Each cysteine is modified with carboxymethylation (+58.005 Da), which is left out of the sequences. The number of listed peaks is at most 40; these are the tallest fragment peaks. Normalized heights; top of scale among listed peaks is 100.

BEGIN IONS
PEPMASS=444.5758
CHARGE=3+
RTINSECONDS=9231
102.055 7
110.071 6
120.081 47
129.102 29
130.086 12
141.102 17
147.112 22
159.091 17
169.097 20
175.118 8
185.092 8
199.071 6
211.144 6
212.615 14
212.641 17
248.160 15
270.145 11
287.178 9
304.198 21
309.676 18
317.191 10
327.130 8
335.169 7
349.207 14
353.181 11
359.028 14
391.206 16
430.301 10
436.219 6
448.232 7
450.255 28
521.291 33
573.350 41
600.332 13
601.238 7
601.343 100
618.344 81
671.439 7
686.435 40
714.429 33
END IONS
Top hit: TKPNATTPATTTK (near certain)
Mods: none | Elemental formula: C56H98N16O21 | Calculated monoisotopic mass: 1330.7092 Da | Error: -2.8 ppm | Bonds covered: 6 of 12 | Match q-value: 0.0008 | From protein: Muc10 protein (Prol1, Q8VC95) | Position in protein: 100-112 | Protein's organism: Mus musculus | Observed mass: 1330.706 Da | Residues whose order the peaks leave open: T1-T7
Peak annotations: 147.112 y1, 248.160 y2, 349.207 y3, 450.255 y4, 521.291 y5, 618.344 y6, 309.676 y6++, 129.102 y1-H2O, 130.086 y1-NH3, 600.332 y6-H2O, 212.615 b4-NH3++, 270.145 int(TPA)

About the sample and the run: Species in the dataset: Callithrix jacchus and Mus musculus. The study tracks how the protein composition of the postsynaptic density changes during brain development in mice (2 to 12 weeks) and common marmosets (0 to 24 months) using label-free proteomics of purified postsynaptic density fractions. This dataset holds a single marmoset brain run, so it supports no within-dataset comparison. Sample conditions: health: normal; time: adult; extract: postsynaptic density fraction. Digestion: trypsin. MS/MS on Q Exactive HF-X, fragmentation by HCD.